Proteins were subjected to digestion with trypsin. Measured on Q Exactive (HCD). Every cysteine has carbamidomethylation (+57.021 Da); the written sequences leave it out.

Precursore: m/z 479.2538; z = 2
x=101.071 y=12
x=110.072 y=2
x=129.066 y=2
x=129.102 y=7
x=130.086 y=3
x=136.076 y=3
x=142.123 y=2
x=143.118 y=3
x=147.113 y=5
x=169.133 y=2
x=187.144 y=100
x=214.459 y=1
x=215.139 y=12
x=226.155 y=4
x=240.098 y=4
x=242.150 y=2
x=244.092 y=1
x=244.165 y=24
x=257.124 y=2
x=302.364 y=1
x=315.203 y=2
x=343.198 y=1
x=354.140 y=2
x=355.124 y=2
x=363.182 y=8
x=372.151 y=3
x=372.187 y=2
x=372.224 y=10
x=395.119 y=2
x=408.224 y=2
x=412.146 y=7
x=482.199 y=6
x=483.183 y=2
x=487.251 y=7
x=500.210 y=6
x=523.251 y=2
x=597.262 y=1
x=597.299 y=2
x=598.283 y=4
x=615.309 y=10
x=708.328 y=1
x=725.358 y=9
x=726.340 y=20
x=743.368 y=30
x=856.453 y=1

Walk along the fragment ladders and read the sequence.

Neutral mass 956.493 Da (precursor m/z 479.2538, 2+).

Reading the y ions from the C-terminus, with water plus a proton (19.018) as the start:
y1 147.113: +128.095 = K
y2 244.165: +97.052 = P
y3 315.203: +71.038 = A
y4 372.224: +57.021 = G
y5 487.251: +115.027 = D
y6 615.309: +128.058 = Q
y7 743.368: +128.059 = Q
y8 856.453: +113.085 = L/I
Interval from the last y ion to the full peptide (MH+): 101.05 = T

From the N-terminus, the b series, with one proton (1.007) as its origin:
b2 215.139: +214.132 = possibly L/I + T
b3 343.198: +128.059 = Q

The matched peptide is TIQQDGAPK, calculated mass 956.493 Da. Caveat: nothing in these steps tells L from I.

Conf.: 99%
Assignments:
101.071 imm Q
129.066 internal GA
129.102 y1-H2O
130.086 y1-NH3
147.113 y1
187.144 a2
215.139 b2
226.155 y2-H2O
242.150 internal IQ
244.092 internal QD
244.165 y2
257.124 internal QQ
315.203 y3
343.198 b3
363.182 y7-H2O 2+
372.151 internal QQD
372.187 y7 2+
372.224 y4
487.251 y5
597.299 y6-H2O
598.283 y6-NH3
615.309 y6
725.358 y7-H2O
726.340 y7-NH3
743.368 y7
856.453 y8